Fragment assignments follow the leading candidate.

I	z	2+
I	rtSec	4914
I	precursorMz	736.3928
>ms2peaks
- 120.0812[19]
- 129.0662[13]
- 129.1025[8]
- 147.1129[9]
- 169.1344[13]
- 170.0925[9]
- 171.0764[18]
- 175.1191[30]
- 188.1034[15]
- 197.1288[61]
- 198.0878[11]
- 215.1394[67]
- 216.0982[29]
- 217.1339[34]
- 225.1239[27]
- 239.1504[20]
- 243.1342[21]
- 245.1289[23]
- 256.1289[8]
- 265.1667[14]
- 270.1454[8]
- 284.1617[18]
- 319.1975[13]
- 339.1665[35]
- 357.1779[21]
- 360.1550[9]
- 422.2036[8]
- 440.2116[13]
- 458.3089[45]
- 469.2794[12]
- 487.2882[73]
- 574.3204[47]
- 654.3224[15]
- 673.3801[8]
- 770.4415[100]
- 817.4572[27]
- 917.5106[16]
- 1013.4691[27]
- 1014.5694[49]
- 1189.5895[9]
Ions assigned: 147.1129 y(1), 319.1975 y(3), 487.2882 y(5), 574.3204 y(6), 770.4415 y(8), 917.5106 y(9), 1014.5694 y(10), 243.1342 b(2), 357.1779 b(3), 129.1025 y(1)-H2O, 469.2794 y(5)-H2O, 225.1239 b(2)-H2O, 339.1665 b(3)-H2O, 440.2116 b(4)-H2O, 215.1394 a(2), 169.1344 int PV-CO, 188.1034 int NT-CO, 197.1288 int PV, 198.0878 int NT-H2O, 216.0982 int NT, 217.1339 int PF-CO, 245.1289 int PF, 256.1289 int SPA, 270.1454 int PAT, 284.1617 int PVS, 120.0812 imm. F
Call: EINTPFPVSPATAK
Assignment confidence: 99%
Modified residues: none
Chemical formula: C67H106N16O21
Mass error: -0.5 ppm
Bonds covered: 9 of 13
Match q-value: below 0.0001
From protein: FAD:protein FMN transferase (apbE, B4EUU0)
Organism: Proteus mirabilis
Measured neutral mass: 1470.771 Da

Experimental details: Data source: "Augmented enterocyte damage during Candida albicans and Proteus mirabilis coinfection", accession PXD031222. Species listed for the study: Candida albicans and Proteus mirabilis HI4320. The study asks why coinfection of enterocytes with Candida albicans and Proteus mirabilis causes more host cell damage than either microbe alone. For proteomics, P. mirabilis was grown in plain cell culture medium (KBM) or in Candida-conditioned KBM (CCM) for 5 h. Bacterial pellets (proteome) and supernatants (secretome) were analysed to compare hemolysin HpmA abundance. Recorded for this sample: strain: HI4320; medium: KBM cell culture medium; treatment: none (unconditioned medium); time: 5 h. The digestion used trypsin. The data come from Q Exactive HF.